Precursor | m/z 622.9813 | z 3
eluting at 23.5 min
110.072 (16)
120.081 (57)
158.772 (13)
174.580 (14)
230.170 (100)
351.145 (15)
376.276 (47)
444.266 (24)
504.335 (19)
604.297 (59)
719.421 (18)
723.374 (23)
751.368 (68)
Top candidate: [TMT6plex]-VDC[Carbamidomethyl]FPDGGASQQK[TMT6plex]
Match confidence: 99%
Precursor mass error: -6.8 ppm; Explained intensity: 88%; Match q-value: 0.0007; From protein: Sucrase-isomaltase, intestinal (si, A0AC58HWA7); Position in protein: 62-74; Neutral mass: 1865.922 Da
Fragment ions:
110.072 (16) (unassigned)
120.081 (57) (F immonium)
158.772 (13) (unassigned)
174.580 (14) (unassigned)
230.170 (100) (intact tag)
351.145 (15) (unassigned)
376.276 (47) (y_1)
444.266 (24) (b_2)
504.335 (19) (y_2)
604.297 (59) (b_3)
719.421 (18) (y_4)
723.374 (23) (a_4)
751.368 (68) (b_4)

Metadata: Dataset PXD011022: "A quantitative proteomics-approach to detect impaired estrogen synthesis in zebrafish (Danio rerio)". This one is from Danio rerio. Digestion enzyme: trypsin. Mass spectrometer: Q Exactive.